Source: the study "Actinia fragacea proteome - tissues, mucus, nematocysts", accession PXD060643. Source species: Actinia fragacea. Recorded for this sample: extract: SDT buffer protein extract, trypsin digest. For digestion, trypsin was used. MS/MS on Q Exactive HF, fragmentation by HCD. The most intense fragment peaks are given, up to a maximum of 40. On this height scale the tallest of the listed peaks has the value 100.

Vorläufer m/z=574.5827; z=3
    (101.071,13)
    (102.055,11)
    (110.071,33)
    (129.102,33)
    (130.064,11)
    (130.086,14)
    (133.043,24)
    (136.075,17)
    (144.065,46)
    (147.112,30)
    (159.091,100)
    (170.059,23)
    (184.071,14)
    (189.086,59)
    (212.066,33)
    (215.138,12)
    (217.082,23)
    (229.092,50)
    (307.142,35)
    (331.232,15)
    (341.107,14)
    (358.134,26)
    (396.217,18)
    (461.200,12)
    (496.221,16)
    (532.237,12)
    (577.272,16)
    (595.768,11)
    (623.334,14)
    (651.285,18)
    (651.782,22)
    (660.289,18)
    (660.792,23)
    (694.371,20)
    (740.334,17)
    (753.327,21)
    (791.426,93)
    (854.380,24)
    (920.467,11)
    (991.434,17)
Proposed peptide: DTWEAQHNYGNVC(cam)K
Posterior probability: 99%
Runners-up: none close
Elemental formula: C73H104N22O25S; Theoretical neutral mass: 1720.7264 Da; Error: -0.1 ppm; Intensity explained: 59%; Bond coverage: 9 of 13; Measured neutral mass: 1720.726 Da
Ion assignments: Imm-Q at 101.07, Imm-E at 102.06, Imm-H at 110.07, y1-H2O at 129.10, y1-NH3 at 130.09, Imm-C(cam) at 133.04, Imm-Y at 136.08, y1 at 147.11, Imm-W at 159.09, a2 at 189.09, b2 at 217.08, y2 at 307.14, y8 2+ at 496.22, y5 at 577.27, y10 2+ at 595.77, y11-H2O 2+ at 651.29, y11-H2O 2+ M+1 at 651.78, y11 2+ at 660.29, y11 2+ M+1 at 660.79, y6 at 740.33, y12 2+ at 753.33, y7 at 854.38, y8 at 991.43